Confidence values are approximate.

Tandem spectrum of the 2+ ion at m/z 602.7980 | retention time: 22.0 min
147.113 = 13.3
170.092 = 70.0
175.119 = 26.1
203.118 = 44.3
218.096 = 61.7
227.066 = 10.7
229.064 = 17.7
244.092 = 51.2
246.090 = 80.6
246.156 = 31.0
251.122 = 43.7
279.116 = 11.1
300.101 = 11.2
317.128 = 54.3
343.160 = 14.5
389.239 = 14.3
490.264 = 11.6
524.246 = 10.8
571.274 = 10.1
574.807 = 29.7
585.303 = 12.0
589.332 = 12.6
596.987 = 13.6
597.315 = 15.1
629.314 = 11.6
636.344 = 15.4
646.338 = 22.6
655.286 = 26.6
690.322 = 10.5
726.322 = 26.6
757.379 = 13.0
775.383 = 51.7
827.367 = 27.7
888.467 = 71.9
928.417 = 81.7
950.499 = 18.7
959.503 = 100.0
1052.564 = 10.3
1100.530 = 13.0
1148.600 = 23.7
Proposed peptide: NMAIQ(+0.98)QELEK
Est. probability: 98%
Mods: deamidation on Q5 | Elemental formula: C50H85N13O19S | Monoisotopic mass: 1203.5805 Da | Matched intensity: 44% | Measured neutral mass: 1203.581 Da
Peak annotations:
- y1, 147.113
- y3, 389.239
- y5, 646.338
- y6, 775.383
- y7, 888.467
- y8, 959.503
- b2, 246.090
- b3, 317.128
- y5-NH3, 629.314
- y6-H2O, 757.379
- b2-NH3, 229.064
- b3-NH3, 300.101
- a2, 218.096

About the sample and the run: Species of origin: Homo sapiens. The sample: strain: HEK293T; material: virus-like particles; genotype: GAG-unrelated bait (control). The peptides result from digestion with trypsin. Tandem mass spectra were obtained by HCD.